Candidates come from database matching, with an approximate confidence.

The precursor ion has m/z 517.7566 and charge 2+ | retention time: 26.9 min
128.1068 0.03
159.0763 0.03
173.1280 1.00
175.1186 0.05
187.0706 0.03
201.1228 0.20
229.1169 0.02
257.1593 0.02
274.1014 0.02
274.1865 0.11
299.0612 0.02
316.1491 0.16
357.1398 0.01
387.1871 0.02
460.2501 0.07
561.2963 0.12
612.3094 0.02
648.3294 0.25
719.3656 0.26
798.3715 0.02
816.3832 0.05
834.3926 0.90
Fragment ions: 175.12 (y1), 274.19 (y2), 460.25 (y4), 561.30 (y5), 648.33 (y6), 719.37 (y7), 834.39 (y8), 201.12 (b2), 316.15 (b3), 387.19 (b4), 257.16 (y2-17), 816.38 (y8-18), 173.13 (a2), 159.08 (AS internal), 187.07 (DA internal), 229.12 (ID internal), 274.10 (DAS internal)
Proposed peptide: SIDASTGEVR (prob. 99%)
Mods: none; Calculated monoisotopic mass: 1033.5040 Da; Error: -5.2 ppm; Bonds covered: 7 of 9

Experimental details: Organism(s): Homo sapiens. Fragmentation technique: HCD.